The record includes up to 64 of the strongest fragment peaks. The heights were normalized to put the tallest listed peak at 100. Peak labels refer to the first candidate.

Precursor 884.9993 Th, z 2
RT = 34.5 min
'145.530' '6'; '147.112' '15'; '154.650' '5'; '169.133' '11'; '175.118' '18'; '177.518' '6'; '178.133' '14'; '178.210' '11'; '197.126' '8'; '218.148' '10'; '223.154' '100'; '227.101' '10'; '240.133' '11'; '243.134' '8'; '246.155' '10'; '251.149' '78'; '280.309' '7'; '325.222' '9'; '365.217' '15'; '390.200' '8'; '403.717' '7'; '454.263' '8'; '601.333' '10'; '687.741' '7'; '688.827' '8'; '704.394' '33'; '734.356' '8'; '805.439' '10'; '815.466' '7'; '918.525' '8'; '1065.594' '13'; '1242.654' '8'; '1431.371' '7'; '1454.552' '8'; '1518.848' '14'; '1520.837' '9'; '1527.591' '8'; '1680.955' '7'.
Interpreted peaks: 147.112 y1, 169.133 internal-PV-CO, 197.126 internal-PV, 218.148 y2, 223.154 a2, 227.101 internal-PE, 243.134 internal-EL, 251.149 b2, 325.222 internal-PVK, 365.217 y3, 390.200 internal-EFI, 454.263 internal-PVKE, 601.333 internal-PVKEF, 704.394 y6, 805.439 y7, 918.525 y8, 1065.594 b9, 1518.848 y13
Proposed sequence: HLPVKEFITPELFAK (99%)
PTMs: none | Precursor mass error: -4.7 ppm | Matched intensity: 68% | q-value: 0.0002 | Source protein: Lipoyl synthase (lipA, A5FNF9) | Protein's organism: Flavobacterium johnsoniae | Stretches of unproven order: H1-L2, P3-F7, P10-L12

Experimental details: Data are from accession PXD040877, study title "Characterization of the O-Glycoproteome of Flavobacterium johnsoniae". The sample was prepared from Flavobacterium johnsoniae UW101. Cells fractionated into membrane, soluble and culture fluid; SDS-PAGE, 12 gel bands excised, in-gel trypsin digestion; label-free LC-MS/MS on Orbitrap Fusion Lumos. The sample: strain: UW101; material: soluble fraction; extract: SDS-PAGE gel bands, trypsin digest. Proteins were cut into peptides with trypsin. Acquisition was done on Orbitrap Fusion Lumos.